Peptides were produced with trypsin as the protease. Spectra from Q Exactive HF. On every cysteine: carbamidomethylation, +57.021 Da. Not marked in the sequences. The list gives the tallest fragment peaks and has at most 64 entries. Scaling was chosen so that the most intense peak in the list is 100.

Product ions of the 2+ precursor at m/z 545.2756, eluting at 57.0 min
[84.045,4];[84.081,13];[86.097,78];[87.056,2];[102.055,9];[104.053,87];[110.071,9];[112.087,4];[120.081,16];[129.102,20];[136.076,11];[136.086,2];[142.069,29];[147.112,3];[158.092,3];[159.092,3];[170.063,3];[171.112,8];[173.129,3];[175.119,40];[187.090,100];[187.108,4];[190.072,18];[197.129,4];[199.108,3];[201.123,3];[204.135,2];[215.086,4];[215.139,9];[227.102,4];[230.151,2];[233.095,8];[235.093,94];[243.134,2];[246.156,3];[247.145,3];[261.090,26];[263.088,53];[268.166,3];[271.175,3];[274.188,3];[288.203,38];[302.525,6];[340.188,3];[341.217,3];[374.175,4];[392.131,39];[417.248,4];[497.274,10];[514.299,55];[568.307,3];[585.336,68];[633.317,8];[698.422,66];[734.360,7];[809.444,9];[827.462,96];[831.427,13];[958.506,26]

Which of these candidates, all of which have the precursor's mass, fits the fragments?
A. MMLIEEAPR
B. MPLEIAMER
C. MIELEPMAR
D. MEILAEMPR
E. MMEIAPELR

E, i.e. MMEIAPELR. Matched b and y ions stand at 4 for A, 2 for B, 4 for C, 4 for D and 10 for E.

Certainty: almost certain, 99%
Peak assignments: 175.119 (y1) | 288.203 (y2) | 417.248 (y3) | 514.299 (y4) | 585.336 (y5) | 698.422 (y6) | 827.462 (y7) | 958.506 (y8) | 263.088 (b2) | 392.131 (b3) | 158.092 (y1-17) | 271.175 (y2-17) | 497.274 (y4-17) | 568.307 (y5-17) | 235.093 (a2) | 199.108 (internal PE-28) | 215.139 (internal EI-28) | 227.102 (internal PE) | 233.095 (internal ME-28) | 243.134 (internal EI) | 261.090 (internal ME) | 340.188 (internal PEL) | 374.175 (internal MEI) | 84.045 (Imm-E-18) | 86.097 (Imm-L/I) | 102.055 (Imm-E) | 104.053 (Imm-M) | 112.087 (Imm-R-17)